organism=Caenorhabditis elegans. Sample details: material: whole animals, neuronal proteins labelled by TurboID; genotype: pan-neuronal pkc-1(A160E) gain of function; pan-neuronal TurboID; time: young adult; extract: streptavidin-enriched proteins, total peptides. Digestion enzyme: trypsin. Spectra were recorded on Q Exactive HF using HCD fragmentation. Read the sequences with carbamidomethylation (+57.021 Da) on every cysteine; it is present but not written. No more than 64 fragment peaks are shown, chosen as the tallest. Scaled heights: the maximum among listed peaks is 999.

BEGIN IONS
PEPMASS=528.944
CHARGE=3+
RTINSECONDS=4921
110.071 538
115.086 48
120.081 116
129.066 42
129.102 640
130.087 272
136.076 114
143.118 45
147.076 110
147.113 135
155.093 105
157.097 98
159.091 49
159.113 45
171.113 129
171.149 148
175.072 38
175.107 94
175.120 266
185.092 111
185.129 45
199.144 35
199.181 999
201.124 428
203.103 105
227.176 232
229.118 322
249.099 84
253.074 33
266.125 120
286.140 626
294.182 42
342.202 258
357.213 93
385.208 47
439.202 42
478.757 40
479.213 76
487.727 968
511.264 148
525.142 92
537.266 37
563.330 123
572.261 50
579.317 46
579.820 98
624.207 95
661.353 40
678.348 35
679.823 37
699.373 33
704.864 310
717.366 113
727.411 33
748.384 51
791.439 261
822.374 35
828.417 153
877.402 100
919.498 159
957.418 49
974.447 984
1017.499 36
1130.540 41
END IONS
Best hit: LIDIGVPCNNKGER, 0.99
Mods: only the fixed ones
Calculated mass: 1583.8090 Da
Share of listed intensity explained: 45%
Peaks accounted for:
- 175.120: y1
- 199.181: a2
- 227.176: b2
- 286.140: DIG internal
- 342.202: b3
- 385.208: DIGV internal
- 439.202: y7^2+
- 479.213: y8-NH3^2+
- 487.727: y8^2+
- 537.266: y9^2+
- 679.823: y12^2+
- 717.366: y6
- 877.402: y7
- 957.418: y8-NH3
- 974.447: y8
- 1130.540: y10